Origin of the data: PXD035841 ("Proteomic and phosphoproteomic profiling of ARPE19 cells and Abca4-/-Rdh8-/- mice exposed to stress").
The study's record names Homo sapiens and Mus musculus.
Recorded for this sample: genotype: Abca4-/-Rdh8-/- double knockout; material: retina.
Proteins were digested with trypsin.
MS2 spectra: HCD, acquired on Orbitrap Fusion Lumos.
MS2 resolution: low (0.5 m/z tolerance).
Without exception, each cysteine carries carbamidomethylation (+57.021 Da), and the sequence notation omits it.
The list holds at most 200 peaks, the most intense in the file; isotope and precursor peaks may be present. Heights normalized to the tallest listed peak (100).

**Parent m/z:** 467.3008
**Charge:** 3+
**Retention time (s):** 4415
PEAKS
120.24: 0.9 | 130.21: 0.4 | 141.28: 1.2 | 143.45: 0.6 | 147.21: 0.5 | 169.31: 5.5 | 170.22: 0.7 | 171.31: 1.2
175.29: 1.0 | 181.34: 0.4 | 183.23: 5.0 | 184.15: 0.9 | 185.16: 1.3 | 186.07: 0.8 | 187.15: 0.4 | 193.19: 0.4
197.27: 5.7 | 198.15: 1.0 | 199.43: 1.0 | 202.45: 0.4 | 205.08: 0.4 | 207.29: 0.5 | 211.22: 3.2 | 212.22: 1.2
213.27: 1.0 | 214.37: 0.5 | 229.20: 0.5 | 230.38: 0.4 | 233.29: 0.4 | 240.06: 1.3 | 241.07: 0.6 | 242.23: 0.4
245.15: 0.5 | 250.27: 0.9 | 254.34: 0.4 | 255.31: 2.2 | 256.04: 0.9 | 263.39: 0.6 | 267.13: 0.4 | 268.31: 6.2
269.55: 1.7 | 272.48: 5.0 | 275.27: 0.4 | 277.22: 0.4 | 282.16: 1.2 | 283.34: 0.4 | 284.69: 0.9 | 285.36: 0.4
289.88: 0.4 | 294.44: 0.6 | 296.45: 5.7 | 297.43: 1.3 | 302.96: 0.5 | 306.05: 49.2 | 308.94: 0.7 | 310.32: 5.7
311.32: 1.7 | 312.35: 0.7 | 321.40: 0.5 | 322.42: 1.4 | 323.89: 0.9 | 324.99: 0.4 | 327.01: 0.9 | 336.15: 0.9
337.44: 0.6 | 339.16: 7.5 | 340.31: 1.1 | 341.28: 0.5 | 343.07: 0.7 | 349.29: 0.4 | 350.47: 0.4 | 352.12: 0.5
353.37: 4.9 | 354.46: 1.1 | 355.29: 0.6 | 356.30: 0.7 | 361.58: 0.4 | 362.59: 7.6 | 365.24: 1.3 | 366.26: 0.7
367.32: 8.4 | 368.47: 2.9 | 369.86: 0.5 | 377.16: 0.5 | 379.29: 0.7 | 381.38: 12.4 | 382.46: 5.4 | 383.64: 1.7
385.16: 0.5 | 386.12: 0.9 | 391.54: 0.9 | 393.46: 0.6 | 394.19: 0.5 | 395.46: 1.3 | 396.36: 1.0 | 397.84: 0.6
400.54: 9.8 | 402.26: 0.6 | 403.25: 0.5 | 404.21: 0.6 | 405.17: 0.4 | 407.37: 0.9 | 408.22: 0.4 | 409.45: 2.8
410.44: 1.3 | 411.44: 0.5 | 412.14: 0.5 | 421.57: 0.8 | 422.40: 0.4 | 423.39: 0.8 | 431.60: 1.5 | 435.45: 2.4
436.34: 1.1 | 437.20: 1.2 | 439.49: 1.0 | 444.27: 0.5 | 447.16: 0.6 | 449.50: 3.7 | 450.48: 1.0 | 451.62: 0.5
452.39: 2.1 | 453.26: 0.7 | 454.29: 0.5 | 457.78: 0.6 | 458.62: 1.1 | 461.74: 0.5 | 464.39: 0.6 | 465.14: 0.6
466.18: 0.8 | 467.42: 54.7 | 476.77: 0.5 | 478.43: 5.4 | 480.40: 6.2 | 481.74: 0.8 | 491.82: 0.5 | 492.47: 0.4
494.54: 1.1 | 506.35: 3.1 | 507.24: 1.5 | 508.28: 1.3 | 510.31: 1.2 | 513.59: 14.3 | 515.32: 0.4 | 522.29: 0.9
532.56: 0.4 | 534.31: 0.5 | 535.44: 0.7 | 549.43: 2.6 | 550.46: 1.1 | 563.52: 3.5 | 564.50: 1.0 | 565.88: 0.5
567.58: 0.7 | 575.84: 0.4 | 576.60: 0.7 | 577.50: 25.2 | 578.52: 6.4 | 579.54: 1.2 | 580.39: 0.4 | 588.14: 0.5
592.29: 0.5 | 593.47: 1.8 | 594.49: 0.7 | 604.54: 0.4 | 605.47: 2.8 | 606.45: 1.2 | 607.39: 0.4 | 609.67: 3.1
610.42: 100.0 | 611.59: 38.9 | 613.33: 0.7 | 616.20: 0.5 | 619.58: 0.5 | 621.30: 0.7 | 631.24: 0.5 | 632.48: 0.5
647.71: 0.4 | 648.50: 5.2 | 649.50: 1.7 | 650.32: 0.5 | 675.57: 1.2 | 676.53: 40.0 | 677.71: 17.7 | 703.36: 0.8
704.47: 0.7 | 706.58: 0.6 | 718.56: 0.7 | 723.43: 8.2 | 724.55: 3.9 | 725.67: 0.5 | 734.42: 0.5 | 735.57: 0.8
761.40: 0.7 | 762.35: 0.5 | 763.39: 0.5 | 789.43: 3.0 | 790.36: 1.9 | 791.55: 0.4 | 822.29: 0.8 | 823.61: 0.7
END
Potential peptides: {"APVLPVVLPLQPR picked at isotope +1": 0.90, "IPVPGIVLTVHVR": 0.05}
Modified residues: none; Chemical formula: C67H115N17O15; Theoretical neutral mass: 1397.8759 Da; Matched intensity: 57%; Neutral mass: 1398.881 Da (M+1 peak)
Assignments (top candidate):
y2+	272.48
y3+	400.54
y4+	513.59
y5+	610.42
y5++	306.05
y6+	723.43
y6++	362.59
b2+	169.31
b3+	268.31
b4+	381.38
b5+	478.43
b6+	577.50
b7+	676.53
y2-NH3+	255.31
b6+ 13C	578.52
y5+ 13C	611.59
b7+ 13C	677.71
y6+ 13C	724.55